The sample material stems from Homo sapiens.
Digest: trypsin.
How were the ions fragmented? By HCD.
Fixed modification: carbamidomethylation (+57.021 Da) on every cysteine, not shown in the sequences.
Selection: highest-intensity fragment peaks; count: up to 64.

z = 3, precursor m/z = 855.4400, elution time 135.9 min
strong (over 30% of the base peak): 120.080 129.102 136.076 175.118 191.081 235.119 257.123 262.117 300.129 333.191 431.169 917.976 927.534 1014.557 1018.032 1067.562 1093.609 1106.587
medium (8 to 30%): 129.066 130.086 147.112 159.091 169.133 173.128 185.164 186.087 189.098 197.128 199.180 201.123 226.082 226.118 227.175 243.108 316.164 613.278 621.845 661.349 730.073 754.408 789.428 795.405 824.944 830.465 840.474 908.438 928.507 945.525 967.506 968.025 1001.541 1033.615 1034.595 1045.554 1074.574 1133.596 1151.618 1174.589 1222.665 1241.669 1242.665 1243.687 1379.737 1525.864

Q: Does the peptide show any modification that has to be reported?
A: Yes. The peptide carries the following: carbamylation on the N-terminus.

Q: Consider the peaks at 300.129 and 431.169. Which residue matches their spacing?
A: The spacing of 131.040 matches methionine (M), whose residue mass is 131.040.

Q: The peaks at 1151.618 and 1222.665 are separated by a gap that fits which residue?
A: That is a gap of 71.047, so it matches alanine (A) (residue mass 71.037).

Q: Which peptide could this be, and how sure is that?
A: (carb)-AGQMVTVWAAGAGVAHSPPSTLVWK, high

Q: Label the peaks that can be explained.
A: internal AG (129.066) | y1-H2O (129.102) | y1-NH3 (130.086) | y1 (147.112) | imm W (159.091) | internal VT-CO (173.128) | internal GQ (186.087) | internal VT (201.123) | internal AGAG (257.123) | b3 (300.129) | y2-NH3 (316.164) | y2 (333.191) | b4 (431.169) | b6-H2O (613.278) | y16++ (789.428) | y17++ (824.944) | y7 (830.465) | y18++ (917.976) | y8 (927.534) | y19++ (967.506) | y9 (1014.557) | y20++ (1018.032) | y21++ (1067.562) | y10-H2O (1133.596) | y10 (1151.618) | y11 (1222.665)

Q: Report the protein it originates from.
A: Lamin-B2 (LMNB2, Q03252), residues 525 to 549.